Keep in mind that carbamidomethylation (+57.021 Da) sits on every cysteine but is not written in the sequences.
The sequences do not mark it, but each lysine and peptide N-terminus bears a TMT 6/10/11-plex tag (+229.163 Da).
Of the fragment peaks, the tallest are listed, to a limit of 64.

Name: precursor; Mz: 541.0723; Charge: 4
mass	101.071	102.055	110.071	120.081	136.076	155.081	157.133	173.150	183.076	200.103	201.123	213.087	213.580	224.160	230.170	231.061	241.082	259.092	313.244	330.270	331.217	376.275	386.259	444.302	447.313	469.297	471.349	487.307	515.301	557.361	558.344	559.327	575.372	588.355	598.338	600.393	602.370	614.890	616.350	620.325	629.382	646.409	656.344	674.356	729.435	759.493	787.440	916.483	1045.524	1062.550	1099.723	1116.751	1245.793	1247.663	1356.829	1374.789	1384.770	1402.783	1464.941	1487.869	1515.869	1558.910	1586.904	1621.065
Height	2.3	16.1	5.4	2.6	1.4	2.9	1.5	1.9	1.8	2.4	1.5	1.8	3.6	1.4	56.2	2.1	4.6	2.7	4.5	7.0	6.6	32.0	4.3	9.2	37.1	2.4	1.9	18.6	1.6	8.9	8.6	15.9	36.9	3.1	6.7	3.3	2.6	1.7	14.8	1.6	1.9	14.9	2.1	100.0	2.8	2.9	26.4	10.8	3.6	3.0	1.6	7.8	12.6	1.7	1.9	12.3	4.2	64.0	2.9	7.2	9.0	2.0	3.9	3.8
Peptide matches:
#1 TIDDLEEKLAQAK (99%)
Precursor mass error: -0.4 ppm; Explained intensity: 91%; Bonds covered: 12 of 12; Source protein: Tropomyosin alpha-4 chain (TPM4, P67936); Residues: 216-228; Species: Homo sapiens; Observed mass: 2160.260 Da
What each peak is: imm(Q) 101.071; imm(E) 102.055; internal AQ 200.103; y2++ 224.160; whole tag 230.170; internal DD 231.061; internal EE-H2O 241.082; internal EE 259.092; b1+ 331.217; y1+ 376.275; b2+ 444.302; y2+ 447.313; internal EK-H2O 469.297; internal KL 471.349; internal EK 487.307; y3-H2O+ 557.361; y3-NH3+ 558.344; b3+ 559.327; y3+ 575.372; internal EEK-H2O 598.338; internal EKL 600.393; y7-NH3++ 614.890; internal EEK 616.350; y4-NH3+ 629.382; y4+ 646.409; b4-H2O+ 656.344; b4+ 674.356; internal LEEK 729.435; y5+ 759.493; b5+ 787.440; b6+ 916.483; b7+ 1045.524; y6-NH3+ 1099.723; y6+ 1116.751; y7+ 1245.793; y8-H2O+ 1356.829; a8+ 1374.789; b8-H2O+ 1384.770; b8+ 1402.783; a9+ 1487.869; b9+ 1515.869; a10+ 1558.910; b10+ 1586.904

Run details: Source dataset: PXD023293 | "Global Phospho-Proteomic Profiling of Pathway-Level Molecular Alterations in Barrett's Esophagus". The sample analysed here came from Homo sapiens. Recorded for this sample: material: esophageal biopsy; multiplexed: Barrett's esophagus, paired adjacent normal and non-Barrett's control biopsies. Digestion: trypsin. Instrument: Q Exactive HF-X. Peaks come from MaxQuant's processed lists, in which most multiply charged fragments are given as 1+.